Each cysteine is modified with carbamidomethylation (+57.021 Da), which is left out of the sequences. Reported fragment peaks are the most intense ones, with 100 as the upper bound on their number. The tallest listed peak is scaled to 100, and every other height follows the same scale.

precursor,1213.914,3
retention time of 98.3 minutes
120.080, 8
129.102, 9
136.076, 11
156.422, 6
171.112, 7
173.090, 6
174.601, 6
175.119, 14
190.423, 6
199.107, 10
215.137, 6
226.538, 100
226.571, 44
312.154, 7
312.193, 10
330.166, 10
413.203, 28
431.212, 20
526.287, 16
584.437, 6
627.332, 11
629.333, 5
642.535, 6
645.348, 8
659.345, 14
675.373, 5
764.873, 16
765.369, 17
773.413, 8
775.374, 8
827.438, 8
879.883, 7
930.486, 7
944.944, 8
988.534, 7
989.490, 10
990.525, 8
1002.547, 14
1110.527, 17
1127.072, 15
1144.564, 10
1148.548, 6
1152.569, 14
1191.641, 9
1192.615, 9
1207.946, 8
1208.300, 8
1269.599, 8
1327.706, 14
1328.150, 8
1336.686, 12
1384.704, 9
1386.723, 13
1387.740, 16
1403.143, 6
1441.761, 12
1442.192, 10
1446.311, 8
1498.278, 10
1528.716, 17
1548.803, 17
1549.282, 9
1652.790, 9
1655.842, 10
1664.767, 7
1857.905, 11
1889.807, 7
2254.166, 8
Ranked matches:
  TPLPLGNAANDIYAEVIEDDPDTAEKDFSTVYR - 0.60
Measured neutral mass: 3638.720 Da
Fragment assignments: 175.12 [y1] | 1144.56 [y9] | 1528.72 [y13] | 764.87 [y13++] | 879.88 [y15++] | 1403.14 [y24++] | 1664.77 [y30++] | 199.11 [b2] | 312.19 [b3] | 675.37 [b7-H2O] | 171.11 [a2] | 120.08 [imm. F] | 136.08 [imm. Y] | 765.37 [y13++ M+1]

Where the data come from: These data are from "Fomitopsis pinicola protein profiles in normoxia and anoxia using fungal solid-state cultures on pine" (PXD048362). The material is from Fomitopsis pinicola. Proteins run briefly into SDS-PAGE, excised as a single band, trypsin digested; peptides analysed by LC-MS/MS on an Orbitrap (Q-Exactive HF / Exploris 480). The digestion used trypsin. Measured on Orbitrap Exploris 480.